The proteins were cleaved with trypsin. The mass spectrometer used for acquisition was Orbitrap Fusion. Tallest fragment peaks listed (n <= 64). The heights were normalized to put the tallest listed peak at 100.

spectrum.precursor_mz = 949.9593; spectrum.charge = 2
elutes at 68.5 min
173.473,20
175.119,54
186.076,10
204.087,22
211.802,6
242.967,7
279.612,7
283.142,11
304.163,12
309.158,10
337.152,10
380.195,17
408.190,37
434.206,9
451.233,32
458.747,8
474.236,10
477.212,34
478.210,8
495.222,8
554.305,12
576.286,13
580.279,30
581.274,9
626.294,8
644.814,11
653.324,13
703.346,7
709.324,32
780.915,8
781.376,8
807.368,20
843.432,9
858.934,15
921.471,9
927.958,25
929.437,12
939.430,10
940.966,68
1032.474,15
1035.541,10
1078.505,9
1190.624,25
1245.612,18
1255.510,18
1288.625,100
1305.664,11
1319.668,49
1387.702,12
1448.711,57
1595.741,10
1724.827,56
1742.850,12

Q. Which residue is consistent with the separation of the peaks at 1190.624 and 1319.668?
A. With a residue mass of 129.043, glutamate (E) matches the gap of 129.044.

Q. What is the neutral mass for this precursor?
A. 1897.904 Da, which is the difference m/z − 1.00728 multiplied by 2.

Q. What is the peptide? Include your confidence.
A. (pyro)-QAGPASVPLRTEEEFER - probable, 90%

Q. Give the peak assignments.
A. 1288.625 y(10)-17; 940.966 p-18^2; 1448.711 b(14); 1724.827 b(16); 175.119 y(1); 1319.668 b(13); 408.190 b(5); 477.212 b(6)-18; 709.324 y(5); 451.233 y(3); 580.279 y(4); 1190.624 b(12); 380.195 a(5); 858.934 y(15)^2; 653.324 y(10)^2; 576.286 b(7)-18; 304.163 y(2); 1387.702 y(11)-17; 1305.664 y(10); 644.814 y(10)-17^2; 337.152 b(4); 309.158 a(4); 434.206 y(3)-17; 495.222 b(6)